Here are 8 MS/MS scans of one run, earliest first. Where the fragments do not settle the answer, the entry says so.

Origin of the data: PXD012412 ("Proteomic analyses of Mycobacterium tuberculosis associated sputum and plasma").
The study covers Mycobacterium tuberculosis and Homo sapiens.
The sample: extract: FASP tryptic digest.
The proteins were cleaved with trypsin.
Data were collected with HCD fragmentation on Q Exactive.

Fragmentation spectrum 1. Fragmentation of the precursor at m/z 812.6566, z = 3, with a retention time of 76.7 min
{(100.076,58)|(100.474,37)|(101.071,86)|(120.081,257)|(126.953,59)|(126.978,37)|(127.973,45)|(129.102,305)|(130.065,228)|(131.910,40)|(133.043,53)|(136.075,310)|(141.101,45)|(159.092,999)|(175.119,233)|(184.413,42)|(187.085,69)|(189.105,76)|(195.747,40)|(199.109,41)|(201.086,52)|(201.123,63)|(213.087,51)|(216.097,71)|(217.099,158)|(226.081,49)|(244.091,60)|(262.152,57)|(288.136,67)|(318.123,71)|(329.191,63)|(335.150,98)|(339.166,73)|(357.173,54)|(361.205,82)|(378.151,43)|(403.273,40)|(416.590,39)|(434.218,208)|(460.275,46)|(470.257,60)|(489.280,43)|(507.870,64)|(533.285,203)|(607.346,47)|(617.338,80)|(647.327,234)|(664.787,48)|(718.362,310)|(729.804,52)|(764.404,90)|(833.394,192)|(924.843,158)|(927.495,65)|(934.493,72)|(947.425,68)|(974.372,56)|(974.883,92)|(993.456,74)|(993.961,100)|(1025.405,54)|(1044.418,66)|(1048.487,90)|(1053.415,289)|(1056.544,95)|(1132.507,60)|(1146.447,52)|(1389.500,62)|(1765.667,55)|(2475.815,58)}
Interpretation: GSWGTVC[Carbamidomethyl]DDSWDTNDANVVC[Carbamidomethyl]R + a sodium ion in place of a proton (+21.982 Da) (site open) (prob. 90%)
Source protein: Scavenger receptor cysteine-rich domain-containing protein DMBT1 (DMBT1, Q9UGM3)
Fragment assignments:
y1 175.119
y2 335.150
y3 434.218
y4 533.285
y5 647.327
y6 718.362
y7 833.394
y8 947.425
y9 1048.487
y12(2+) 729.804
y15(2+) 924.843
y16(2+) 974.372
y18(2+) 1053.415
y19(2+) 1146.447
y2-17 318.123
y18-18(2+) 1044.418
int. TV 201.123
int. TN 216.097
imm C(cam) 133.043
imm W 159.092

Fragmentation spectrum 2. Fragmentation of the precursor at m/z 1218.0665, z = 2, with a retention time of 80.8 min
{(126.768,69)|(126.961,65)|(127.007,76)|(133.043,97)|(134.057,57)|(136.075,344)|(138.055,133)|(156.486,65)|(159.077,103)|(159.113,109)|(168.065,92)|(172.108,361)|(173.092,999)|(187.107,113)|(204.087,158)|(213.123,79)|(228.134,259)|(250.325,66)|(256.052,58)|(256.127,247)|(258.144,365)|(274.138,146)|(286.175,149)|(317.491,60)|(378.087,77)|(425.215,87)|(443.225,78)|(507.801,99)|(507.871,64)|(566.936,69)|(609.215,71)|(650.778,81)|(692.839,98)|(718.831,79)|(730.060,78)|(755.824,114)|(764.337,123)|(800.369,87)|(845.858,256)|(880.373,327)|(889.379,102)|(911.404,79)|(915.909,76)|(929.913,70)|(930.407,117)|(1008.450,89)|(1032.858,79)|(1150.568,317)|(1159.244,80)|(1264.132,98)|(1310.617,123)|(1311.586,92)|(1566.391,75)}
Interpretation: SAVQGPPERDLC[Carbamidomethyl]GC[Carbamidomethyl]YSVSSVLPG (prob. 90%)
Explained intensity: 63%
Fragment assignments:
y2 173.092
y3 286.175
b2 159.077
b3 258.144
b5 443.225
b11 1150.568
b12 1310.617
b14(2+) 764.337
b15(2+) 845.858
b16(2+) 889.379
b5-18 425.215
b14-17(2+) 755.824
b16-18(2+) 880.373
b17-18(2+) 929.913
b17-17(2+) 930.407
int. SV-28 159.113
int. SV 187.107
int. VQ 228.134
int. SVS-18 256.127
int. SVS 274.138
int. C[Carbamidomethyl]GC[Carbamidomethyl] 378.087
imm C(cam) 133.043
imm Y 136.075

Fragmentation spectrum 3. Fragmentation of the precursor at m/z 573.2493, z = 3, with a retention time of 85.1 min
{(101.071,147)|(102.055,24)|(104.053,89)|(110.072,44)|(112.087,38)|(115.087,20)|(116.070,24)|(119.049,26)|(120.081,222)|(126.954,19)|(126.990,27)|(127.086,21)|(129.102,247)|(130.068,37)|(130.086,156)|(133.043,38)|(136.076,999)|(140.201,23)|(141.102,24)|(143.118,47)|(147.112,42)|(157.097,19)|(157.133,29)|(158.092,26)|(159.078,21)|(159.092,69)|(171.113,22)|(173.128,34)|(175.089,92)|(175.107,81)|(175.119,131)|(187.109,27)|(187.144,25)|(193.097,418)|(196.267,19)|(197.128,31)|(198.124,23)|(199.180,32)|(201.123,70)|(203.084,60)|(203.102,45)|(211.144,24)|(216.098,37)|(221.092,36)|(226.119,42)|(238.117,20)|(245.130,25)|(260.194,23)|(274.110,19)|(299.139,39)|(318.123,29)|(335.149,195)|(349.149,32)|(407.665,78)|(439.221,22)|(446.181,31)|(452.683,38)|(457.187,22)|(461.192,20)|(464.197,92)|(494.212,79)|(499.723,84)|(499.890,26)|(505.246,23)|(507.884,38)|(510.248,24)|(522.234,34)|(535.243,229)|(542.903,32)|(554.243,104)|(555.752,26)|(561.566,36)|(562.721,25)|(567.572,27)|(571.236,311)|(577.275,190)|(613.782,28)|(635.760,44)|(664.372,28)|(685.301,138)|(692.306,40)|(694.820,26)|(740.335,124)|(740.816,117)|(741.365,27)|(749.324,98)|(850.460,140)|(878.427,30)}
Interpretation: GYQVC[Carbamidomethyl]PVLADIEC[Carbamidomethyl]R with a calcium ion in place of two protons (+37.947 Da); the site is not settled (prob. 90%)
Source protein: Mucin-5B (MUC5B, Q9HC84); Residues: 1368-1381
Fragment assignments:
y1 175.119
y2 335.149
y3 464.197
y4 577.275
y9(2+) 555.752
y10(2+) 635.760
y11(2+) 685.301
y12(2+) 749.324
y12(3+) 499.890
y13(3+) 554.243
b2 221.092
b3 349.149
y1-17 158.092
y2-17 318.123
y3-18 446.181
y12-18(2+) 740.335
y12-17(2+) 740.816
b2-18 203.084
a2 193.097
p-17(3+) 567.572
int. PV 197.128
imm Q 101.071
imm E 102.055
imm R-17 112.087
imm C(cam) 133.043
imm Y 136.076

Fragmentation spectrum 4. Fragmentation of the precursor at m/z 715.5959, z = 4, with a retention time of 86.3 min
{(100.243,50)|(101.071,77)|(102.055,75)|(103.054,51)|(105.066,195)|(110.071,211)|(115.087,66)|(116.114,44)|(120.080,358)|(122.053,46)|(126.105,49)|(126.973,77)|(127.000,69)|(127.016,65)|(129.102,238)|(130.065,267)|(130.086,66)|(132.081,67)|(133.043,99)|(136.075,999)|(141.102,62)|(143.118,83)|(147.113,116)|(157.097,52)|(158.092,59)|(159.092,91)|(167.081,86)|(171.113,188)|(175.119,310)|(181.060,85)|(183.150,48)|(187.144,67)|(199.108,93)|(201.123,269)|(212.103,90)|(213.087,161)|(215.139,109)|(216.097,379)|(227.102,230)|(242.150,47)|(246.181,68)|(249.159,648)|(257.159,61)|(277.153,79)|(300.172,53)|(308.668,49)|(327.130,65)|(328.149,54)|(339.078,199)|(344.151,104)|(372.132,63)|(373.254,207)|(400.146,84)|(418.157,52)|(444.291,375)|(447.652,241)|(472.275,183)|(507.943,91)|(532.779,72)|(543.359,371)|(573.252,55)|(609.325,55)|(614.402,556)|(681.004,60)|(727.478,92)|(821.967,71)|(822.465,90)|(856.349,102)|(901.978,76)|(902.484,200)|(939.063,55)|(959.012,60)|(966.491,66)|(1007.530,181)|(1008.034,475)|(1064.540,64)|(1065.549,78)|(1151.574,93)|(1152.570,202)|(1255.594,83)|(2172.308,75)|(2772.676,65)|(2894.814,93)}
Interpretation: SQQSSDPDPNC[Carbamidomethyl]VDRPVEGYLAVAVVR picked at isotope +1 (prob. 25%); alternatively SQQSSDPDPN[Deamidated]C[Carbamidomethyl]VDRPVEGYLAVAVVR (prob. 10%); alternatively other (prob. 65%)
Fragment assignments, assuming the first:
y1 175.119
y3 373.254
y4 444.291
y5 543.359
y6 614.402
y7 727.478
y15(2+) 821.967
y16(2+) 901.978
y17(2+) 959.012
y18(2+) 1007.530
b2 216.097
b3 344.151
y1-17 158.092
y2-17 257.159
b3-17 327.130
int. AVA 242.150
int. PNC[Carbamidomethyl] 372.132
int. QSSD 418.157
imm Q 101.071
imm E 102.055
imm C(cam) 133.043
imm Y 136.075
y15(2+) isotope 822.465
y16(2+) isotope 902.484
y18(2+) isotope 1008.034

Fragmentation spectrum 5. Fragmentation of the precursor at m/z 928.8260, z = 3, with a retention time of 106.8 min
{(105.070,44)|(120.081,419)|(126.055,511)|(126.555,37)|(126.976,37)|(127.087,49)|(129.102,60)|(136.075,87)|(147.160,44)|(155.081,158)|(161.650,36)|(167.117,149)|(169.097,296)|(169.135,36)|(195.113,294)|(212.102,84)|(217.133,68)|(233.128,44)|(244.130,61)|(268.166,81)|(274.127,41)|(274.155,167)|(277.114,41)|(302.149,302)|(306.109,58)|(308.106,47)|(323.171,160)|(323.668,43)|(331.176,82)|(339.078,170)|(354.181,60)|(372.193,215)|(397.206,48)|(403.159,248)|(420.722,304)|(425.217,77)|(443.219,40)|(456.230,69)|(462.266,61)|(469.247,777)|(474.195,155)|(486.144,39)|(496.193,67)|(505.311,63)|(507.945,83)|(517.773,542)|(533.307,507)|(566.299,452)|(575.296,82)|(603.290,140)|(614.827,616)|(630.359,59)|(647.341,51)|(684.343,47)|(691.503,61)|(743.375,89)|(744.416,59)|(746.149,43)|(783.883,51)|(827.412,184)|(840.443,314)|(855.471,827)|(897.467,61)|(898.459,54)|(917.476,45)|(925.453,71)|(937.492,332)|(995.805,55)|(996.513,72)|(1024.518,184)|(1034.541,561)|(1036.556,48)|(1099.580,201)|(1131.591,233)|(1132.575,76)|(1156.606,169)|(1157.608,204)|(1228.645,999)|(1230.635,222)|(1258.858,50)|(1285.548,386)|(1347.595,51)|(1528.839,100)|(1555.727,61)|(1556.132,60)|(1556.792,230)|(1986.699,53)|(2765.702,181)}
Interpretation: PPGPLAPPQPFGPGFVPPPPPPPYGPGR (prob. 99%)
Explained intensity: 65%; Source protein: Submaxillary gland androgen-regulated protein 3B (SMR3B, P02814); Residues: 31-58
Fragment assignments:
y6(2+) 323.668
y7 743.375
y7(2+) 372.193
y8 840.443
y8(2+) 420.722
y9 937.492
y9(2+) 469.247
y10 1034.541
y10(2+) 517.773
y11 1131.591
y11(2+) 566.299
y12 1228.645
y12(2+) 614.827
b2 195.113
b5 462.266
b6 533.307
b7 630.359
b9 855.471
b12 1156.606
b4-18 331.176
a2 167.117
a6 505.311
int. PG-28 127.087
int. PG 155.081
int. AP 169.097
int. GPG 212.102
int. GPL 268.166
int. PFG 302.149
int. PPQ 323.171
int. PFGPGF 603.290
imm F 120.081
imm Y 136.075
b12 isotope 1157.608

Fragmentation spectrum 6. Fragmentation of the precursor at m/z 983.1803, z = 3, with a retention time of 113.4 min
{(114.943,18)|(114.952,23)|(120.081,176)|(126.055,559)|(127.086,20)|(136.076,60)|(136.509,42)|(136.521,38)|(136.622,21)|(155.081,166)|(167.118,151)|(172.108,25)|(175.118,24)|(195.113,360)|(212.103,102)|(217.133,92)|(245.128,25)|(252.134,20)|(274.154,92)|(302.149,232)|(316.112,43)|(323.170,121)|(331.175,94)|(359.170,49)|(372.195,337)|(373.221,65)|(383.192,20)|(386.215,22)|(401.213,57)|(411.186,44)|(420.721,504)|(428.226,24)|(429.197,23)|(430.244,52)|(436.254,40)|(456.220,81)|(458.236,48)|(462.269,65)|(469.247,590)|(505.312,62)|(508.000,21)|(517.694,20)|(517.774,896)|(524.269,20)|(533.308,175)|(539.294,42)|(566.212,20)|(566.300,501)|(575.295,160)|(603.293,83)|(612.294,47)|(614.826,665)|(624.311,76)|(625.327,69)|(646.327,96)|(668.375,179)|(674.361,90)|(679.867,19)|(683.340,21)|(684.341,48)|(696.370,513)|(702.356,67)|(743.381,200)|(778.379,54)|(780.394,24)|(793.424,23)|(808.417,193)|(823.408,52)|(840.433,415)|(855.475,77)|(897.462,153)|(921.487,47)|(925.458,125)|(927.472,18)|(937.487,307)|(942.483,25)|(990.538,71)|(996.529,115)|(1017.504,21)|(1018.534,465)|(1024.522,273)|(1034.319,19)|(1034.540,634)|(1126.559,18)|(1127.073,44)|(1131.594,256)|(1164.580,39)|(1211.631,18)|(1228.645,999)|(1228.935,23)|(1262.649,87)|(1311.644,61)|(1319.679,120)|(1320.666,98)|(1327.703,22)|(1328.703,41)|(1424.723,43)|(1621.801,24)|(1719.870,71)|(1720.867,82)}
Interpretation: YPPGPLAPPQPFGPGFVPPPPPPPYGPGR (prob. 99%)
Explained intensity: 74%; Source protein: Submaxillary gland androgen-regulated protein 3B (SMR3B, P02814); Residues: 30-58
Fragment assignments:
y1 175.118
y4 386.215
y6 646.327
y7 743.381
y7(2+) 372.195
y8 840.433
y8(2+) 420.721
y9 937.487
y9(2+) 469.247
y10 1034.540
y10(2+) 517.774
y11 1131.594
y11(2+) 566.300
y12 1228.645
y12(2+) 614.826
y13 1327.703
b6 625.327
b7 696.370
b8 793.424
b10 1018.534
b12 1262.649
b13 1319.679
y8-17 823.408
y10-17 1017.504
a7 668.375
a10 990.538
int. PG-28 127.086
int. PG 155.081
int. PP-28 167.118
int. PP 195.113
int. GPG 212.103
int. PF-28 217.133
int. PF 245.128
int. PPG 252.134
int. PFG 302.149
int. PPQ 323.170
int. FGPG 359.170
int. PGPLA 436.254
int. PFGPG 456.220
int. PPGPL 462.269
int. PPGPLA 533.308
int. PFGPGF 603.293
int. PPQPFG 624.311
imm F 120.081
imm Y 136.076

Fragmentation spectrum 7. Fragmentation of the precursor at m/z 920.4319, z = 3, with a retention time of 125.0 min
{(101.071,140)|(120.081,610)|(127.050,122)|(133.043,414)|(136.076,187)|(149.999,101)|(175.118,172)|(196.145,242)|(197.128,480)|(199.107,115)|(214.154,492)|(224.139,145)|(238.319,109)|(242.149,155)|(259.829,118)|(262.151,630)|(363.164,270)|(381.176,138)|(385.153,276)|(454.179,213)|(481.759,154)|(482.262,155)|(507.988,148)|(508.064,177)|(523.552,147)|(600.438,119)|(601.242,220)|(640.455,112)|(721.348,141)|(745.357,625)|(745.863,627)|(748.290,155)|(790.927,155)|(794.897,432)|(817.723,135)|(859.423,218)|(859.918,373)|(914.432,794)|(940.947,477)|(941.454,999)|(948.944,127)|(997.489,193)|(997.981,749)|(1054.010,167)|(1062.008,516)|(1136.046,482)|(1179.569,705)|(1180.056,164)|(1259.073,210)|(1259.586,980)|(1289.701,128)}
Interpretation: QLC[Carbamidomethyl]SFEIYEVPWEDRMSLVN[Deamidated]SR (prob. 85%); alternatively other (prob. 15%)
Explained intensity: 62%; Source protein: Cystatin-S (CST4, P01036); Residues: 116-137
Fragment assignments:
y1 175.118
y2 262.151
y8(2+) 482.262
y12(2+) 745.863
y14(2+) 859.918
y15(2+) 941.454
y16(2+) 997.981
y18(2+) 1136.046
y19(2+) 1179.569
y20(2+) 1259.586
b2 242.149
y17-17(2+) 1054.010
b2-18 224.139
b3-17 385.153
b6-17 748.290
a1 101.071
a2 214.154
p-18(3+) 914.432
int. VP 197.128
imm F 120.081
imm C(cam) 133.043
imm Y 136.076

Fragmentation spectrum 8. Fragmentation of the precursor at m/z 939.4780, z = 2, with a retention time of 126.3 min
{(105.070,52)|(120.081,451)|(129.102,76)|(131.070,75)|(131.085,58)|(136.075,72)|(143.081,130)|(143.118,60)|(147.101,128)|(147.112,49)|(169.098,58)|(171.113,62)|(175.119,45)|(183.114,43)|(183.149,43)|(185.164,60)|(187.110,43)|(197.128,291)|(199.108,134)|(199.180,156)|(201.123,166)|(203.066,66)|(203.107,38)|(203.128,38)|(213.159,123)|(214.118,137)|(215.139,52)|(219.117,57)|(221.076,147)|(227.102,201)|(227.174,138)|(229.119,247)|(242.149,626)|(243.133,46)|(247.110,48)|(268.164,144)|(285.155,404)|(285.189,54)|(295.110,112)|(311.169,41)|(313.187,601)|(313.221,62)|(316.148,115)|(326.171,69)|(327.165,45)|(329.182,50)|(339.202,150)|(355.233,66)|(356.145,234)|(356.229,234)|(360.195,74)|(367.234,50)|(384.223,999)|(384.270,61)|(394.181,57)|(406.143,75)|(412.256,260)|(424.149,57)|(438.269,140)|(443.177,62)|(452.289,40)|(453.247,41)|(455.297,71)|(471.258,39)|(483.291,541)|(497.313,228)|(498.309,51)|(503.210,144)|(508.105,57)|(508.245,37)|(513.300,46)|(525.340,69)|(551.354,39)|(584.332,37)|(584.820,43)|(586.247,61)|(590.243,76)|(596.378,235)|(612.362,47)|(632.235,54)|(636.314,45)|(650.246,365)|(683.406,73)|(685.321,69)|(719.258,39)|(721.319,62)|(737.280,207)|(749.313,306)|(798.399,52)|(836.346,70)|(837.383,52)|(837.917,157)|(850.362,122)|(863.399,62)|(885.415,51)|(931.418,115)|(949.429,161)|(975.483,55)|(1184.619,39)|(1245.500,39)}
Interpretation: AAVAAVLSPEEFM[Oxidation]VLLDS (prob. 60%); alternatively other (prob. 40%)
Fragment assignments:
y2 221.076
b2 143.081
b3 242.149
b4 313.187
b5 384.223
b6 483.291
b7 596.378
b8 683.406
y2-18 203.066
y3-18 316.148
a4 285.189
a5 356.229
a6 455.297
int. AAVL 355.233
int. PEE 356.145
int. M[Oxidation]VL 360.195
int. FM[Oxidation]V 394.181
int. EFM[Oxidation]-18 406.143
int. EFM[Oxidation] 424.149
int. SPEE 443.177
int. PEEF 503.210
int. PEEFM[Oxidation] 650.246
int. PEEFM[Oxidation]V 749.313
imm F 120.081